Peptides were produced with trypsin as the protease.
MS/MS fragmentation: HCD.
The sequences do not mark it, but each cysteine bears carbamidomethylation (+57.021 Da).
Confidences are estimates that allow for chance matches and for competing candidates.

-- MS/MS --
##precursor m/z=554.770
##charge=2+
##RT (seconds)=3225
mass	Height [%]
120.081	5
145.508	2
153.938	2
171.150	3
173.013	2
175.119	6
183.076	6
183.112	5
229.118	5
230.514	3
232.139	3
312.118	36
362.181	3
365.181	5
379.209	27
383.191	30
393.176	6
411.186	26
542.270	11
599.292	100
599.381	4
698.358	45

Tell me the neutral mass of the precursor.
(m/z − 1.00728) × 2 = 1107.525 Da.

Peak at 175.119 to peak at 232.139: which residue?
A residue mass of 57.021, that of glycine (G), matches the observed gap of 57.020.

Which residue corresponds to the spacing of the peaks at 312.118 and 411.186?
Gap: 99.068 | Match: valine (V) | Residue mass: 99.068

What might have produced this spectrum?
[Gln->pyro-Glu]-QAEVVGYFGR (0.90)

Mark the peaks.
- y5, 599.292
- y6, 698.358
- b3, 312.118
- a4, 383.191
- y3, 379.209
- b4, 411.186
- y4, 542.270
- b2, 183.076
- y1, 175.119
- b4-H2O, 393.176
- int. EV, 229.118
- imm. F, 120.081
- y2, 232.139
- y3-NH3, 362.181

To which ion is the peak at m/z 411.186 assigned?
At m/z 411.186 the ion is b4, which denotes the first 4 residues (QAEV), charge 1+.